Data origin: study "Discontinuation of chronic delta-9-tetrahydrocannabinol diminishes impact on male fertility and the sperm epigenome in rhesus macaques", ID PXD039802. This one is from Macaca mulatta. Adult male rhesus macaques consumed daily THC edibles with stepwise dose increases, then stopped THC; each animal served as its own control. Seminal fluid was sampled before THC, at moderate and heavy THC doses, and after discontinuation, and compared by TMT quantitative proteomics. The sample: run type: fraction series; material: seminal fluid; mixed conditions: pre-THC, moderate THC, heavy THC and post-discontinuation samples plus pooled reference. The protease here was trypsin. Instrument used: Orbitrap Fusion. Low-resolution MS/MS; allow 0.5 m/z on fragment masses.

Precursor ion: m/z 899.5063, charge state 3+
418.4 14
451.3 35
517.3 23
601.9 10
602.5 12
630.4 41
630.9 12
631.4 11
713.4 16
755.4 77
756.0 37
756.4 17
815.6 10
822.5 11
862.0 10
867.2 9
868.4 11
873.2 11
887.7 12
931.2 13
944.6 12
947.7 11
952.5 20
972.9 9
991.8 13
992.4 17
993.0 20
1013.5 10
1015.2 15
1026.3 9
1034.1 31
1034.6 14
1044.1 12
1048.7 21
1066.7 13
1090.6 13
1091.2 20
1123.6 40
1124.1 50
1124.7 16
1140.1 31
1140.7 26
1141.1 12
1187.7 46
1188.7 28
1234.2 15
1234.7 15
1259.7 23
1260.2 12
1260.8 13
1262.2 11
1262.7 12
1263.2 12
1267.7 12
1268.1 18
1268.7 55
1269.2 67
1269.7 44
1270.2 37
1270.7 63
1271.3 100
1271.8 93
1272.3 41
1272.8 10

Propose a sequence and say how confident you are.
  [TMTpro]-IVLGQEQDSYGGK[TMTpro]FDK[TMTpro]	firm

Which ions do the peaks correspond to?
b1 = 418.4, y1 = 451.3, b2 = 517.3, y5++ = 601.9, a3 = 602.5, b3 = 630.4, y3 = 713.4, y8++ = 755.4, b5 = 815.6, b6 = 944.6, b13++ = 993.0, y13++ = 1034.1, y14++ = 1090.6, b15++ = 1123.6, y15++ = 1140.1, b8 = 1187.7, b8 isotope = 1188.7, y6 = 1259.7

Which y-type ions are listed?
y1, y3, y5, y6, y8, y13, y14 and y15.

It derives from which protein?
Pentraxin family member (APCS, F7H1V9), residues 150 to 165.